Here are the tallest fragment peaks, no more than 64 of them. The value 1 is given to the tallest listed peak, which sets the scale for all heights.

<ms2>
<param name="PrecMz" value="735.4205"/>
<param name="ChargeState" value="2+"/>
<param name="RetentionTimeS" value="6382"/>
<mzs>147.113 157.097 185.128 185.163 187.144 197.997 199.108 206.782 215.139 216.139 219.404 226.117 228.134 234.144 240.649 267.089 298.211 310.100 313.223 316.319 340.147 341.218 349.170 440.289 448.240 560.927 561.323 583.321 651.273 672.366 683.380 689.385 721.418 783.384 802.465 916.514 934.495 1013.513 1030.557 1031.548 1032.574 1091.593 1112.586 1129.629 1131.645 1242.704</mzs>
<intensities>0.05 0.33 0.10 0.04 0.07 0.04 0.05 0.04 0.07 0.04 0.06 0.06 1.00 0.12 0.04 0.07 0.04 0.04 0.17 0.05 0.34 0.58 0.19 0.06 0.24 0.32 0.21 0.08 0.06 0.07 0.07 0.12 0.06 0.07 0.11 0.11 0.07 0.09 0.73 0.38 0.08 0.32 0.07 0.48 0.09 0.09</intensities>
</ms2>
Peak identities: 147.113 -> y1 +K, 234.144 -> y2 +S, 349.170 -> y3 +D, 448.240 -> y4 +V, 561.323 -> y5 +I, 689.385 -> y6 +Q, 802.465 -> y7 +L, 916.514 -> y8 +N, 1030.557 -> y9 +N, 1129.629 -> y10 +V, 1242.704 -> y11 +L, 157.097 -> b1 +(+43.01)-L, 228.134 -> b2 +A, 341.218 -> b3 +L, 440.289 -> b4 +V, 1112.586 -> y10-17, 313.223 -> a3, 185.128 -> int. AL
Rank 1: (+43.01)-LALVNNLQIVDSK
Confidence: confident, 99%
Close rivals: n/a
Mods: carbamylation on the N-terminus
Molecular formula: C64H112N18O21
Explained intensity: 63%
Source protein: RAB11-binding protein RELCH (RELCH, Q9P260)
Protein positions: 1093-1105
Organism: Homo sapiens
Residues whose order the peaks leave open: none

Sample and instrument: This sample is of Homo sapiens origin. The sample: strain: NB4; material: cells; medium: RPMI-1640; method: label-free nanoLC-MS/MS, Q Exactive, Top10 HCD. Digestion: trypsin. Precursors were fragmented using HCD.